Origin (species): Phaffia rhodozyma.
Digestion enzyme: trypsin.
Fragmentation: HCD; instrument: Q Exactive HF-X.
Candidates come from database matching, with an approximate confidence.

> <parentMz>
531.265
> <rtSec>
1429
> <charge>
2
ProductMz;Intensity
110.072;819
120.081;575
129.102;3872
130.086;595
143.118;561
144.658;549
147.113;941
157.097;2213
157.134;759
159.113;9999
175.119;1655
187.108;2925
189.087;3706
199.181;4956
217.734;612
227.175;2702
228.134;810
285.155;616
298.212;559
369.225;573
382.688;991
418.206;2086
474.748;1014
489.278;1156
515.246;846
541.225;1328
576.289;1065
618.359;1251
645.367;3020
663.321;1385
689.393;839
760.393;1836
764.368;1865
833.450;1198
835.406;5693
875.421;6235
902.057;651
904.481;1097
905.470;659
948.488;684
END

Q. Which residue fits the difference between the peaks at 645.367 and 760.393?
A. That is a gap of 115.026, so it matches aspartate (D) (residue mass 115.027).

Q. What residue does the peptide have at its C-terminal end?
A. R = arginine.

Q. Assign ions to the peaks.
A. 175.119 = y1, 489.278 = y4, 645.367 = y6, 760.393 = y7, 875.421 = y8, 187.108 = b2, 159.113 = a2

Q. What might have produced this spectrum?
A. SVDDGVNTVR
ID confidence: confident, 99%
Lower-ranked matches: none

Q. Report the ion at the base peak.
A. For m/z 159.113, the assignment is a2: the first 2 residues (SV), charge 1+, minus CO.

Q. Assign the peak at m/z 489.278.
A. Identity of m/z 489.278: y4 - the last 4 residues (NTVR), charge 1+.

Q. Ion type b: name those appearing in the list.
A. b2.

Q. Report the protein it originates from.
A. CCT-theta (A0A0F7SXH2), residues 391 to 400.